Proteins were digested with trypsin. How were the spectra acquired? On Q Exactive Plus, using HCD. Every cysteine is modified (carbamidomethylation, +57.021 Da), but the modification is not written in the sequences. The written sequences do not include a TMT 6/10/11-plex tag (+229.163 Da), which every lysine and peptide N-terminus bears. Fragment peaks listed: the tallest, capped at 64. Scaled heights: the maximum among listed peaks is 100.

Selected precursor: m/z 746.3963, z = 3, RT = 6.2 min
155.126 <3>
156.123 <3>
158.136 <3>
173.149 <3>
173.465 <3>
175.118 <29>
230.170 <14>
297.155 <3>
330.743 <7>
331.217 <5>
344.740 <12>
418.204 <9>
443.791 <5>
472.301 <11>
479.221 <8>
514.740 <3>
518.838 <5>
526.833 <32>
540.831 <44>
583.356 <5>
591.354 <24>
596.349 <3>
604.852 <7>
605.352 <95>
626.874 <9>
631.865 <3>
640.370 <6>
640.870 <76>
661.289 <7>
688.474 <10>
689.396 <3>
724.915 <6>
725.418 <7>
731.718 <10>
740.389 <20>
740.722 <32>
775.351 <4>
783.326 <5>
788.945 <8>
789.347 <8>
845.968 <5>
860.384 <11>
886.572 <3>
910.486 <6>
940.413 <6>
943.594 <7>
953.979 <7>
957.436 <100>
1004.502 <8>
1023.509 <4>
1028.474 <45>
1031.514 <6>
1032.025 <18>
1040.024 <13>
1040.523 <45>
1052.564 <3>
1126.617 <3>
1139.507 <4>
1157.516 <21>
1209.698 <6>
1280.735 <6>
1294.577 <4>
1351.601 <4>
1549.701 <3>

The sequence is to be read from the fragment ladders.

Taking the precursor at m/z 746.3963 with its charge of 3+, we get a neutral mass of 2236.167 Da.

Beginning at water plus a proton (19.018), read the y ions from the C-terminus:
y1 175.118: +156.100 = R
y3 418.204: +243.086 = a mass that would fit D + Q, or E + N, or G + W
y5 661.289: +243.085 = a mass that would fit D + Q, or E + N, or G + W
y6 789.347: +128.058 = Q
y7 860.384: +71.037 = A
y8 957.436: +97.052 = P
y9 1028.474: +71.038 = A
y10 1157.516: +129.042 = E
y11 1294.577: +137.061 = H
y12 1351.601: +57.024 = G
y14 1549.701: +198.100 = a mass that would fit P + T
Gap from the last y ion to MH+: 687.47 = a mass that would fit K(+229.16) + T, after taking off the terminal +229.16

The b-ion series, read from the N-terminus, with a start of 1.007 (one proton):
b1 331.217: +330.210 = T with the terminal +229.16
b2 688.474: +357.257 = K(+229.16)
b4 886.572: +198.098 = a mass that would fit P + T
b5 943.594: +57.022 = G
b7 1209.698: +266.104 = a mass that would fit E + H
b8 1280.735: +71.037 = A

That gives TK{198.098}GHEAPAQ{243.085}{243.086}R; these steps do not settle the rest.

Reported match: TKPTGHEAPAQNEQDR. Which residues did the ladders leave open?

198.098 Da is PT, whose residues add up to 198.100.
243.085 Da is NE, whose residues add up to 243.086.
243.086 Da is QD, whose residues add up to 243.086.
The whole peptide comes to 2236.160 Da, against 2236.167 measured.

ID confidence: high, 90%
Ion assignments:
957.436 → y8
605.352 → b7²⁺
640.870 → b8²⁺
1028.474 → y9
540.831 → b6²⁺
740.722 → p-NH3³⁺
175.118 → y1
1157.516 → y10
740.389 → p-H2O³⁺
1032.025 → b15²⁺
230.170 → whole tag
344.740 → b2²⁺
860.384 → y7
472.301 → b5²⁺
688.474 → b2
418.204 → y3
788.945 → b11²⁺
479.221 → y8²⁺
789.347 → y6
943.594 → b5
661.289 → y5
725.418 → b10²⁺ M+1
953.979 → y15²⁺
910.486 → b13²⁺
1280.735 → b8
1209.698 → b7
940.413 → y8-NH3
724.915 → b10²⁺
443.791 → b4²⁺
845.968 → b12²⁺
331.217 → b1
775.351 → y14²⁺
1294.577 → y11
1351.601 → y12
1023.509 → b15-NH3²⁺
1139.507 → y10-H2O
689.396 → b9²⁺
631.865 → b8-H2O²⁺
886.572 → b4
297.155 → PAQ internal
1549.701 → y14
514.740 → y9²⁺
596.349 → b7-H2O²⁺